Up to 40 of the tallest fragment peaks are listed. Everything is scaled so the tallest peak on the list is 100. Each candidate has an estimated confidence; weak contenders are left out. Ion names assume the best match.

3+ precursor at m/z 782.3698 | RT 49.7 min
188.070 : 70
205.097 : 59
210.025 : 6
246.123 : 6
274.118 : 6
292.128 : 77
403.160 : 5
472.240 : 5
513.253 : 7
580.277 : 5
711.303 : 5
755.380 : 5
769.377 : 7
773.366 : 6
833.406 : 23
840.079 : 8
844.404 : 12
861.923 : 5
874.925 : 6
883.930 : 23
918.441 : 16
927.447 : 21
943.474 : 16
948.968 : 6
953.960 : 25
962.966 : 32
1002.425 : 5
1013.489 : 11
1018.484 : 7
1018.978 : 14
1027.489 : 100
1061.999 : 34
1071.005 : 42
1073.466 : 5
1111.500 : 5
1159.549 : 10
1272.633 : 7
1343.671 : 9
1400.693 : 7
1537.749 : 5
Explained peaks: {"b19++": 1027.49, "y2": 292.13, "y1": 205.10, "b20++": 1071.01, "b20-H2O++": 1062.00, "b18++": 962.97, "b18-H2O++": 953.96, "b15++": 833.41, "b16++": 883.93, "b17++": 927.45, "b8": 943.47, "b17-H2O++": 918.44, "b19-NH3++": 1018.98, "b7": 844.40, "b10": 1159.55, "b12": 1343.67, "b14++": 769.38, "b19-H2O++": 1018.48, "b11": 1272.63, "b4": 513.25, "b13": 1400.69, "y2-H2O": 274.12, "b6": 773.37, "b16-H2O++": 874.93, "b14": 1537.75, "y9": 1002.43, "b8++": 472.24, "y10": 1073.47, "b10++": 580.28, "y3-H2O": 403.16}
First choice: NNRQPYAVSELAGHQTSAESW
Certainty: 99%
Not ruled out: none
Modified residues: none
Elemental formula: C100H149N31O35
Error: +1.8 ppm
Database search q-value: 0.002
Protein: Large ribosomal subunit protein uL4 (RPL4, P36578)
Residues: 47-67
Species: Homo sapiens
Observed mass: 2344.088 Da
Residues the ladder does not order: N1-Q4, P5-Y6, S9-E10

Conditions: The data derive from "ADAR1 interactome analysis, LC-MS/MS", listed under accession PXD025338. Organism of origin: Homo sapiens. Recorded for this sample: strain: HEK-293T; material: cells. The enzyme used for digestion was trypsin. Note that the data were acquired on Q Exactive with HCD fragmentation.